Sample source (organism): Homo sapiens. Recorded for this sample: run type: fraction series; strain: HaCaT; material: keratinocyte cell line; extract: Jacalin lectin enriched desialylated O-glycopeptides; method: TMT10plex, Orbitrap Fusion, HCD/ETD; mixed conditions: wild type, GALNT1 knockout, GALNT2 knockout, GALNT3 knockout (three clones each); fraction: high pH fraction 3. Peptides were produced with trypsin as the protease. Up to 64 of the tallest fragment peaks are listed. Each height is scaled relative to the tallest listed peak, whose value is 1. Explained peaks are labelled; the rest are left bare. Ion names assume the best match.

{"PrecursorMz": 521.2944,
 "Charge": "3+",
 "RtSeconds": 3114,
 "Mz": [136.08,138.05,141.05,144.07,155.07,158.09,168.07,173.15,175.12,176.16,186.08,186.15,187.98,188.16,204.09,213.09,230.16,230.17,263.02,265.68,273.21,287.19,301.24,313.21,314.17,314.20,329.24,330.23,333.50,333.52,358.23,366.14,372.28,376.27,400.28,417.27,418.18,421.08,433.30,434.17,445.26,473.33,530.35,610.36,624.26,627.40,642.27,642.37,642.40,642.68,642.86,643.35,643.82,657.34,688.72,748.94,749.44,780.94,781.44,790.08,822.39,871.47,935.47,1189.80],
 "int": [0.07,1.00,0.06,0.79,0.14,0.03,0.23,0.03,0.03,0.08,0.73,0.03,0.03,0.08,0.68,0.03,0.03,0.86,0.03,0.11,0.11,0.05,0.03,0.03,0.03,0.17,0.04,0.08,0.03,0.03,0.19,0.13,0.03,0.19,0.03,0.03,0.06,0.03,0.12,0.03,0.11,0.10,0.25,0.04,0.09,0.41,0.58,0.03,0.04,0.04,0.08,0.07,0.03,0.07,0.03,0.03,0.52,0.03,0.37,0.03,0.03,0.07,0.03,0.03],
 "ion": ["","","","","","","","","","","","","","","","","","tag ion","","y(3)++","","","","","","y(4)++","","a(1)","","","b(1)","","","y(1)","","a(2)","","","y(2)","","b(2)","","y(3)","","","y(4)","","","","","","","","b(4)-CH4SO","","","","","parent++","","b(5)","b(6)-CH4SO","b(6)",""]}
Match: (+229.16)-QSM(+15.99)ETLPPGK(+229.16)
Confidence: 99%
Modified residues: a TMT 6/10/11-plex tag on the N-terminus, oxidation on M3 and a TMT 6/10/11-plex tag on K10; Formula: C62[13C]8H118N14[15N]2O21S; Precursor error: +1.7 ppm; Intensity explained: 32%; Protein match: Polypeptide N-acetylgalactosaminyltransferase 2 (GALNT2, Q10471); Taxon: Homo sapiens; Peptide ends: one end was not made by the enzyme